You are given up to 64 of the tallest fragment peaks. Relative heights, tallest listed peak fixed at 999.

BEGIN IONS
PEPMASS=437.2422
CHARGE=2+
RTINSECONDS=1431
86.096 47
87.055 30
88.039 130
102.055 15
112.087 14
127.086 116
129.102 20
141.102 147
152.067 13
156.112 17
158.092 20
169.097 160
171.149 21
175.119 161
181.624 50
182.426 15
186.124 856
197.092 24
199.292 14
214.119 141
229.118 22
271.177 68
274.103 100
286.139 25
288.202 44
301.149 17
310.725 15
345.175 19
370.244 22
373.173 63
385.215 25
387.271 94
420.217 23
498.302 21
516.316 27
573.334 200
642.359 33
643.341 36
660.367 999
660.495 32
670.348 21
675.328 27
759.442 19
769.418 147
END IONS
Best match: NVSGEVIR (confidence 99%)
Modifications: none | Molecular formula: C36H64N12O13 | Calculated mass: 872.4716 Da | Error: -2.0 ppm | Matched intensity: 75% | Bonds covered: 7 of 7 | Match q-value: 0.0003 | Observed mass: 872.470 Da | Order taken from the database: none
Fragment ions: {"y6": 660.367, "a2": 186.124, "y5": 573.334, "y1": 175.119, "b2": 214.119, "int(SGE)": 274.103, "y3": 387.271, "y2-NH3": 271.177, "int(VSGE)": 373.173, "immonium L/I": 86.096, "y2": 288.202, "y6-NH3": 643.341, "y6-H2O": 642.359, "a1": 87.055, "y4": 516.316, "int(GEV)": 286.139, "b2-NH3": 197.092, "int(EV)": 229.118, "y3-NH3": 370.244, "y4-H2O": 498.302, "y1-NH3": 158.092, "y7": 759.442, "b3": 301.149, "immonium E": 102.055, "immonium R-NH3": 112.087}

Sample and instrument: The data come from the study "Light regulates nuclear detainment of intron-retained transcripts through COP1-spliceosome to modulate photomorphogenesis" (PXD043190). Organism of origin: Arabidopsis thaliana. The protein sample was treated with trypsin for digestion. Instrument: Orbitrap Fusion, HCD.